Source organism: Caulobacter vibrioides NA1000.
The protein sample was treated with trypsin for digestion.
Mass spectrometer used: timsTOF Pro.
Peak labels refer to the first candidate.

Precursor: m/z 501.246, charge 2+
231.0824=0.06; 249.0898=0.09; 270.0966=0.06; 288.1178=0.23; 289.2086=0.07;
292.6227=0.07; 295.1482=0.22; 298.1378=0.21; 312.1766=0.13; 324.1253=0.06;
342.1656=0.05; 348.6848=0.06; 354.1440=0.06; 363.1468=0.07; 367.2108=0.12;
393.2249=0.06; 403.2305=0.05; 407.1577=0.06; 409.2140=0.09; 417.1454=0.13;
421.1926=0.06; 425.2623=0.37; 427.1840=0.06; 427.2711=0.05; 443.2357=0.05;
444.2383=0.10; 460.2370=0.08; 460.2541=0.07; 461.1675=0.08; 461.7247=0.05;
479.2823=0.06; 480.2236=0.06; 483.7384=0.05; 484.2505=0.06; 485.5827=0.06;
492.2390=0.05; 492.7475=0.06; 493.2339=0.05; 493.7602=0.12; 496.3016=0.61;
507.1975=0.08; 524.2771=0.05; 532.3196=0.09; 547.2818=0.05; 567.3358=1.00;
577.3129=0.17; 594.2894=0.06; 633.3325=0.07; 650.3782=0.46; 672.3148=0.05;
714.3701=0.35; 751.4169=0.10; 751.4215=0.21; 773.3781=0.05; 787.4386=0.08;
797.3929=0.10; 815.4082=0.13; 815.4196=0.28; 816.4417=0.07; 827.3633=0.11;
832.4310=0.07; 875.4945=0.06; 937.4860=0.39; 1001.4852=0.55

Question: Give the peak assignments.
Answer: y5 (567.3358), y4 (496.3016), precursor (1001.4852), y3 (425.2623), y6 (714.3701), y7 (815.4196), b3 (288.1178), y2-17 (295.1482), y7-64 (751.4215), b4-18 (417.1454), y2 (312.1766), b8 (827.3633), internal TM[Oxidation] (249.0898), internal AALH (393.2249), precursor-18^2 (492.2390)

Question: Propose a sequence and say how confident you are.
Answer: DATM[Oxidation]AALHR [very strong]

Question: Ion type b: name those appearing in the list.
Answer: b3 and b8.

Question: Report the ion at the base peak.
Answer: It is y5 at m/z 567.3358: the last 5 residues (AALHR), charge 1+.